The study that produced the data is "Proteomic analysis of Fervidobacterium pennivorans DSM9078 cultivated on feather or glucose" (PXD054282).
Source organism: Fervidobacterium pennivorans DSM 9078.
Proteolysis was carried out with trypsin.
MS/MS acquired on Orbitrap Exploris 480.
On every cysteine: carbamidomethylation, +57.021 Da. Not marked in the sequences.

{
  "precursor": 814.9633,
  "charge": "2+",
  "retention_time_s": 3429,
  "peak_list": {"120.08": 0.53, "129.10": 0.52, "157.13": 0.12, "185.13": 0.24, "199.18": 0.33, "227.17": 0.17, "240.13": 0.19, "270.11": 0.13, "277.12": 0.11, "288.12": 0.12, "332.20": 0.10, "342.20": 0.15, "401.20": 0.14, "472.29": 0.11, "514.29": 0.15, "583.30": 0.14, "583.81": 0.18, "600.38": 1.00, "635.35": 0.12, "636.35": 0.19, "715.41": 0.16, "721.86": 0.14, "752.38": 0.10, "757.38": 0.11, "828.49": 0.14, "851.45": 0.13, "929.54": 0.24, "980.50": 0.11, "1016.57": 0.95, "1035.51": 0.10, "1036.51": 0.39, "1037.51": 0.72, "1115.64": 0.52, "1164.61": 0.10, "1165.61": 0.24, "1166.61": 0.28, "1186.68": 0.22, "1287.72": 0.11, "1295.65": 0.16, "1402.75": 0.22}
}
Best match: LLDTAVSTLDPTVRK, firm
Modified residues: none | Monoisotopic mass: 1627.9145 Da | Error: -1.5 ppm | Backbone bonds with an ion: 9 of 14 | Source protein: ABC-type dipeptide transport system, periplasmic component (Ferpe_0409, H9UAK6) | Position in protein: 492-506 | Protein's organism: Fervidobacterium pennivorans | Neutral mass: 1627.912 Da | Residues whose order the peaks leave open: P11-K15
Peak labels:
m/z 600.38: y5
m/z 715.41: y6 +D
m/z 828.49: y7 +L
m/z 929.54: y8 +T
m/z 1016.57: y9 +S
m/z 1115.64: y10 +V
m/z 1186.68: y11 +A
m/z 1287.72: y12 +T
m/z 1402.75: y13 +D
m/z 227.17: b2 +LL
m/z 342.20: b3 +D
m/z 514.29: b5 +TA
m/z 129.10: y1-H2O
m/z 199.18: a2
m/z 270.11: int(DTA-H2O)
m/z 288.12: int(DTA)
m/z 401.20: int(LDTA)